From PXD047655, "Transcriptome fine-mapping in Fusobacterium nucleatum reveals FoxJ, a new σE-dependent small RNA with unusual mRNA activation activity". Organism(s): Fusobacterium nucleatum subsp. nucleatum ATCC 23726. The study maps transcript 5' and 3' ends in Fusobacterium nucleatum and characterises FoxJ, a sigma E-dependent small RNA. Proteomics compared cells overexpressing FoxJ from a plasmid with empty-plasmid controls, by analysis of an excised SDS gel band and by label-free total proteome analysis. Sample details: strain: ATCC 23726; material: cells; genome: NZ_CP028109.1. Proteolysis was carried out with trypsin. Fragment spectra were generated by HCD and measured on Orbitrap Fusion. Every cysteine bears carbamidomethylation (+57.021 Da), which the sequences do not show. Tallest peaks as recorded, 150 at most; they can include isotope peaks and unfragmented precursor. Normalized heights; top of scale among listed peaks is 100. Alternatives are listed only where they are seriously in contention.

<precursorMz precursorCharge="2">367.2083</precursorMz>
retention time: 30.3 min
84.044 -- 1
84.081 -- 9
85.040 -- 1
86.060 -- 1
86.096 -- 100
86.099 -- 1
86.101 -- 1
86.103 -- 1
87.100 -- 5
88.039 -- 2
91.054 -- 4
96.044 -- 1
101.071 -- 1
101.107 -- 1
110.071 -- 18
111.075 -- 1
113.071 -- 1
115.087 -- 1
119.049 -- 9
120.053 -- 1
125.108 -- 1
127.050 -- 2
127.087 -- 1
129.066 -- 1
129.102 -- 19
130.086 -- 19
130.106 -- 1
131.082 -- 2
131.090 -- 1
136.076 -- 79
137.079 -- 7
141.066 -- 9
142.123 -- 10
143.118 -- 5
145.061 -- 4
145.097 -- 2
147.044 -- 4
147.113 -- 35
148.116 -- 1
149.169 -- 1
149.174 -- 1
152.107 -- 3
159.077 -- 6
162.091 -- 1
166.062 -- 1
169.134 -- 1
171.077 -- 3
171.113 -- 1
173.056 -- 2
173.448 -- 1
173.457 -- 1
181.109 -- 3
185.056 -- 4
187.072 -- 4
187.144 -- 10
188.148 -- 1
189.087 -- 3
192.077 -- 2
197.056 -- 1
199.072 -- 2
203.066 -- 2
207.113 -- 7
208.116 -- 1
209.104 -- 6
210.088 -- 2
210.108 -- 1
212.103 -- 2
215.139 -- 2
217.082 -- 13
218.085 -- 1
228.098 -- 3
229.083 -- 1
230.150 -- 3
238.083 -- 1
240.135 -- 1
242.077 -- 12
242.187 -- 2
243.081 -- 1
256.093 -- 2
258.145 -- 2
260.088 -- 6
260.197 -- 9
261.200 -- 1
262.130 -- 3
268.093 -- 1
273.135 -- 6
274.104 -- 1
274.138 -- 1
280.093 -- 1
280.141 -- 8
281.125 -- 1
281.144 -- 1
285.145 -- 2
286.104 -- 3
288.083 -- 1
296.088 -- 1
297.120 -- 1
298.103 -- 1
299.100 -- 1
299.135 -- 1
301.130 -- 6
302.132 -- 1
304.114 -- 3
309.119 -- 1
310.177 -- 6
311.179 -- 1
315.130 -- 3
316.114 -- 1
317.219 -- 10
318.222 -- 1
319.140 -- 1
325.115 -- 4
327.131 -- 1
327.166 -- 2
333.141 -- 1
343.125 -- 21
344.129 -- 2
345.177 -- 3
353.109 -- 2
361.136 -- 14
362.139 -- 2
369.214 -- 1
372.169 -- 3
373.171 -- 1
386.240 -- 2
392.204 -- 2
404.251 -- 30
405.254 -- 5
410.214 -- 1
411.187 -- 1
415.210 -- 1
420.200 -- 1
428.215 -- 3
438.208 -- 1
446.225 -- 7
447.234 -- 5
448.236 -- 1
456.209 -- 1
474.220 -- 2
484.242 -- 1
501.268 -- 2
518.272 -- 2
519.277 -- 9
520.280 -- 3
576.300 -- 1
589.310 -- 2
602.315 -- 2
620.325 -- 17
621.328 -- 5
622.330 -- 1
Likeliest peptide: ITDSGIK
Confidence: 0.50
Runners-up: ITDSGLK 0.50
Leucine and isoleucine cannot be told apart here.
Ion assignments (best match): 84.081 is imm. K-NH3; 86.096 is imm. L/I; 88.039 is imm. D; 101.107 is imm. K; 129.102 is y1-H2O; 130.086 is y1-NH3; 130.106 is y1-H2O isotope; 131.090 is y1-NH3 isotope; 147.113 is y1; 148.116 is y1 isotope; 187.144 is a2; 188.148 is a2 isotope; 215.139 is b2; 240.135 is int SGI-H2O; 242.077 is int DSG-H2O; 242.187 is y2-H2O; 243.081 is int DSG-H2O isotope; 258.145 is int SGI; 260.088 is int DSG; 260.197 is y2; 261.200 is y2 isotope; 286.104 is int TDS-H2O; 304.114 is int TDS; 317.219 is y3; 318.222 is y3 isotope; 361.136 is int TDSG; 362.139 is int TDSG isotope; 373.171 is int DSGI; 386.240 is y4-H2O; 404.251 is y4; 405.254 is y4 isotope; 446.225 is a5; 456.209 is b5-H2O; 474.220 is b5; 501.268 is y5-H2O; 519.277 is y5; 520.280 is y5 isotope; 602.315 is y6-H2O; 620.325 is y6; 621.328 is y6 isotope; 622.330 is y6 2nd isotope